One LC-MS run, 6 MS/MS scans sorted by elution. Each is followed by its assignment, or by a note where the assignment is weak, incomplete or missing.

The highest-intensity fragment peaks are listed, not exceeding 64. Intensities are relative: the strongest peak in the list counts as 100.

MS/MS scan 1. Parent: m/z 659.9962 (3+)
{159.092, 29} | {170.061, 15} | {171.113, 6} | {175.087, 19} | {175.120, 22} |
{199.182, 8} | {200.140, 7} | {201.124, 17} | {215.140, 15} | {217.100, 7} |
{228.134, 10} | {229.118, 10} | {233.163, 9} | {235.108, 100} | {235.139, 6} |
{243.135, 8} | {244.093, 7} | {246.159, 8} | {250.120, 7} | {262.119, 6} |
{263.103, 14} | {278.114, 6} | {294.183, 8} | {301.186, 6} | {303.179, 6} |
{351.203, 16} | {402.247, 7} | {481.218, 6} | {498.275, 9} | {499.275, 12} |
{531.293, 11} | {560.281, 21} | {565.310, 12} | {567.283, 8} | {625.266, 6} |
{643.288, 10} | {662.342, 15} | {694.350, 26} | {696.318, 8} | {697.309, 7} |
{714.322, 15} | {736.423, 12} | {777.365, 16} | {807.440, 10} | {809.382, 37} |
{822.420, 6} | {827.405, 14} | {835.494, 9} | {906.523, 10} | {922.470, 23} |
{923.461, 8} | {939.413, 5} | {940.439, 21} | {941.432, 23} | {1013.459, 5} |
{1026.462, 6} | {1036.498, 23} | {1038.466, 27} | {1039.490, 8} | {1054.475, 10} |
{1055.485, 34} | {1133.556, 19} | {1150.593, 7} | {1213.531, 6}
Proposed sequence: ETFHQAILDIDEYVQR as its M+1 isotope
Estimated confidence: 99%
Annotated peaks:
175.12	y1
303.18	y2
402.25	y3
565.31	y4
694.35	y5
809.38	y6
922.47	y7
1150.59	y9
643.29	b5
714.32	b6
827.41	b7
1133.56	y9-NH3
567.28	y9-NH3^2+
625.27	b5-H2O
696.32	b6-H2O
923.46	b8-NH3

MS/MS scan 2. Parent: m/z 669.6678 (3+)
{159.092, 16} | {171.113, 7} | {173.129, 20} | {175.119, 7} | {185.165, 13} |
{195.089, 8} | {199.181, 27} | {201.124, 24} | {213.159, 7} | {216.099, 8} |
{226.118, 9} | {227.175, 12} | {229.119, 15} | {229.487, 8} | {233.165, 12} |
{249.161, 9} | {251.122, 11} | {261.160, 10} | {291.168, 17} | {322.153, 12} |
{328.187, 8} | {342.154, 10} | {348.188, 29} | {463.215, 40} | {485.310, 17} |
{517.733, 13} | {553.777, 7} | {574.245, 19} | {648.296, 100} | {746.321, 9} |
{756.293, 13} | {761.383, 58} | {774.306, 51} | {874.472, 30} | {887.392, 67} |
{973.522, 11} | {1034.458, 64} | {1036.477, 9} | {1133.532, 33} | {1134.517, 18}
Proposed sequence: GHFSESEIFVLLGQN(deam)GSGK
Estimated confidence: 99%
Annotated peaks:
291.17	y3
348.19	y4
463.22	y5
648.30	y7
761.38	y8
874.47	y9
973.52	y10
195.09	b2
342.15	b3
774.31	b7
887.39	b8
1034.46	b9
517.73	b9^2+
1133.53	b10
574.25	y6-NH3
756.29	b7-H2O
171.11	internal-LG
185.17	internal-VL-CO
199.18	internal-LL-CO
213.16	internal-VL
227.18	internal-LL
233.17	internal-IF-CO
261.16	internal-IF

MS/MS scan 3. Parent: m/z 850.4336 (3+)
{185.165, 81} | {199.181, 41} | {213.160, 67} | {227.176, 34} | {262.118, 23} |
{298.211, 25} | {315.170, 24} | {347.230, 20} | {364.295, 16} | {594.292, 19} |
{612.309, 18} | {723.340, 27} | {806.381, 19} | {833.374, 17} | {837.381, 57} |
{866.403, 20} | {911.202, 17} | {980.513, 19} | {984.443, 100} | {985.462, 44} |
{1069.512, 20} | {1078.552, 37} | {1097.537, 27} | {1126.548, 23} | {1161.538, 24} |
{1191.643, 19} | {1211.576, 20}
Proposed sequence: VLISNLHN(deam)GELFNLFNEC(cam)SSIK
Estimated confidence: 75%
Other possibilities: VLISN(deam)LHNGELFNLFNEC(cam)SSIK 15%
Annotated peaks (top candidate):
347.23	y3
594.29	y5
723.34	y6
837.38	y7
984.44	y8
1097.54	y9
1211.58	y10
213.16	b2
1078.55	b10
1191.64	b11
185.17	a2
199.18	internal-LI-CO
227.18	internal-LI
262.12	internal-FN
315.17	internal-ISN

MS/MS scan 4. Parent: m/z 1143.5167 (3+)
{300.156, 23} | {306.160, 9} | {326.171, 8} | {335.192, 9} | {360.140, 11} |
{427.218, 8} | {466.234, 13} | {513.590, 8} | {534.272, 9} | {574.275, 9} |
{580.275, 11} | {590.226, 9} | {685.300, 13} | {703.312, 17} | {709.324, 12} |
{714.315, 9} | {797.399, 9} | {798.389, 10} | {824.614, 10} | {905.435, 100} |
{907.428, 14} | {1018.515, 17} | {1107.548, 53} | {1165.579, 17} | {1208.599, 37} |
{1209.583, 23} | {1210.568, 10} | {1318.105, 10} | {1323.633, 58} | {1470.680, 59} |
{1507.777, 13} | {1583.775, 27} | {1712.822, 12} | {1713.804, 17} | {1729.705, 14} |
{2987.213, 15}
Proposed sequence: GIEFGSGFN(deam)GTYMFGSMHNDIFIPVENMSTK
Estimated confidence: 70%
Other possibilities: GIEFGSGFNGTYMFGSMHN(deam)DIFIPVENMSTK 15%
Annotated peaks (top candidate):
335.19	y3
466.23	y4
580.28	y5
709.32	y6
905.44	y8
1018.52	y9
1165.58	y10
300.16	b3
326.17	internal-PVE

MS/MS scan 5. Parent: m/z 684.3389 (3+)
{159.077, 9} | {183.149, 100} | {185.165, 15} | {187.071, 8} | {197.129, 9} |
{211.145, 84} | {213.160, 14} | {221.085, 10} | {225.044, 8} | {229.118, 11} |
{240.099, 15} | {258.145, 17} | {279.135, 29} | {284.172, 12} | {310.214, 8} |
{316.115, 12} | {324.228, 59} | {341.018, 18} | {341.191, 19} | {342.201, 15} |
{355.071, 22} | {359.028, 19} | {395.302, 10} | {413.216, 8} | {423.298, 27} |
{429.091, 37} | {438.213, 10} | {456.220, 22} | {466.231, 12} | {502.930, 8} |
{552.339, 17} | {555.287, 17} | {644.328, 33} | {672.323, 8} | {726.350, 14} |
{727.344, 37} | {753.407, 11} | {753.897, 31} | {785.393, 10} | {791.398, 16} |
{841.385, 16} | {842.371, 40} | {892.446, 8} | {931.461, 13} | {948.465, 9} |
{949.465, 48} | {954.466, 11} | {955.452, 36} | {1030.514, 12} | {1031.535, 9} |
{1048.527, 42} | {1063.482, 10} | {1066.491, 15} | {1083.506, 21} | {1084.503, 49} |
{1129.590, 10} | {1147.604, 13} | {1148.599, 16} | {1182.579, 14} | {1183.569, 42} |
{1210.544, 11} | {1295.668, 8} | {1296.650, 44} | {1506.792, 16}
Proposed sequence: EQLVQELFDYLC(cam)VHEK as its M+1 isotope
Estimated confidence: 75%
Annotated peaks:
413.22	y3
672.32	y5
785.39	y6
948.47	y7
1063.48	y8
1210.54	y9
258.15	y2-H2O
240.10	b2-H2O
949.47	y7 isotope

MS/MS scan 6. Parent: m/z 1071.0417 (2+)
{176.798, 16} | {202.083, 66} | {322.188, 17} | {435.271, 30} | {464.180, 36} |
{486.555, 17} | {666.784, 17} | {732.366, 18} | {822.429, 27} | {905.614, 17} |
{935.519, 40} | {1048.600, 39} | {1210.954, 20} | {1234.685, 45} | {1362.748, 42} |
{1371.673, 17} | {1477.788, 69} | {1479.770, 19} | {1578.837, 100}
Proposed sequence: SNFDVTN(deam)GASVLLC(cam)NILFR
Estimated confidence: 90%
Annotated peaks:
322.19	y2
435.27	y3
822.43	y6
935.52	y7
1048.60	y8
1362.75	y12
1477.79	y13
1578.84	y14
202.08	b2
464.18	b4

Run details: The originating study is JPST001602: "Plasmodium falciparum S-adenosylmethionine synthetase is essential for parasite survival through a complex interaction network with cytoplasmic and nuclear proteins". The sample: organism: Plasmodium falciparum; strain: NF54; extract: streptavidin pull-down of biotinylated proteins; method: nanoLC-MS/MS Orbitrap Exploris 480 DDA positive mode. Proteolysis: trypsin. Precursors were fragmented using HCD.